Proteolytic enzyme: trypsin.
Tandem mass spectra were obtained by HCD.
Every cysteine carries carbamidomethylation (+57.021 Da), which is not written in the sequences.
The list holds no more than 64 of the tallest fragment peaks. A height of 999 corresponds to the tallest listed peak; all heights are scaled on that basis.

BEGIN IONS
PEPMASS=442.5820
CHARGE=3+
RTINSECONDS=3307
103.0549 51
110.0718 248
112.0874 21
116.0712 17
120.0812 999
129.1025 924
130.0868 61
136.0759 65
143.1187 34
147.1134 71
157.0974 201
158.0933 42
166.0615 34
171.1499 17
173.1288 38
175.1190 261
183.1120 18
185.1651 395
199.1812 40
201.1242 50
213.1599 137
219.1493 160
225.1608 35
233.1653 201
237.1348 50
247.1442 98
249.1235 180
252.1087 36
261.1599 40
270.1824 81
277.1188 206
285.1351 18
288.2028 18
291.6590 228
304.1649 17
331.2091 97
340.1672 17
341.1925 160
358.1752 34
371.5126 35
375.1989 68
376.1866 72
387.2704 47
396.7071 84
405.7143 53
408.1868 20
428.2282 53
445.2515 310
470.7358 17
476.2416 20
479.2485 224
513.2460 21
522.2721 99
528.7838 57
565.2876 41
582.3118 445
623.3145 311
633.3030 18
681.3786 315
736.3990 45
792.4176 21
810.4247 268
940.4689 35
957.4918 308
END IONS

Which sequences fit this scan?
- GVLVFEVHNGVR [firm, 99%]

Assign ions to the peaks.
120.0812 → imm(F)
129.1025 → a2
582.3118 → y5
185.1651 → int VL-CO
681.3786 → y6
445.2515 → y4
957.4918 → y8
810.4247 → y7
175.1190 → y1
110.0718 → imm(H)
291.6590 → y5^2+
479.2485 → y8^2+
277.1188 → int FE
157.0974 → b2
249.1235 → int FE-CO
341.1925 → y6^2+
219.1493 → int VF-CO
213.1599 → int VL
247.1442 → int VF
331.2091 → y3
396.7071 → y7-H2O^2+
270.1824 → b3
376.1866 → int VFE
528.7838 → y9^2+
405.7143 → y7^2+
428.2282 → y4-NH3
237.1348 → int VH
158.0933 → y1-NH3
565.2876 → y5-NH3
252.1087 → int HN
940.4689 → y8-NH3
358.1752 → int VFE-H2O
513.2460 → int FEVH
792.4176 → y7-H2O
112.0874 → imm(R-NH3)
470.7358 → y8-NH3^2+

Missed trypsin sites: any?
Zero missed sites.

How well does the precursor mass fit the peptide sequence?
That is an error of -0.8 ppm, since the calculated m/z is 442.5823.